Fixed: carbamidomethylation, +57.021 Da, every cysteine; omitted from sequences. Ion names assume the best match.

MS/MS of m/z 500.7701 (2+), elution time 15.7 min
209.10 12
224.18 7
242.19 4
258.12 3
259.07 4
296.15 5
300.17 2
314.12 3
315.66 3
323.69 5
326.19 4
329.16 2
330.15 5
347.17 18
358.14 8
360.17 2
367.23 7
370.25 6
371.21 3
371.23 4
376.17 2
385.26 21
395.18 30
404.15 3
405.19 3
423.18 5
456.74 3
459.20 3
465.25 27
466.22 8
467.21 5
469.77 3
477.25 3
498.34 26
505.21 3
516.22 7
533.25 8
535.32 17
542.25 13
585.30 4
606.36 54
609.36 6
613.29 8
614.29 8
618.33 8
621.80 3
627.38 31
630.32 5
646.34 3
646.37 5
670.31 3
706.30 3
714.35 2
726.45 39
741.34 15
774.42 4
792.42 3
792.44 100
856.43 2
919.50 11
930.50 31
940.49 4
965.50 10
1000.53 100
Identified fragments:
792.44  y6
1000.53  parent
606.36  y5
395.18  b3
465.25  y7++
347.17  internal AFQ
535.32  y4
741.34  b6
542.25  internal HWAF
209.10  b2
613.29  b5
466.22  b4
533.25  internal WAFQ
370.25  y3-H2O
371.23  y3-NH3
405.19  internal WAF
456.74  y7-NH3++
Suggested sequence: AHWAFQLK, 0.99
Molecular formula: C49H69N13O10 | Calculated monoisotopic mass: 999.5290 Da | Intensity explained: 56% | Bond coverage: 6 of 7 | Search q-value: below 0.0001 | From protein: Inactive metallocarboxypeptidase ECM14 (ECM14, P38836) | Location: 384-391 | Observed mass: 999.526 Da

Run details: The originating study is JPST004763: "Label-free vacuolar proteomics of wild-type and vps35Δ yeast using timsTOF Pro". The specimen is from Saccharomyces cerevisiae. Recorded for this sample: strain: BY4741; material: isolated vacuoles; genotype: wild type; time: stationary phase. Enzymatic digestion was performed using trypsin. Instrument: timsTOF Pro.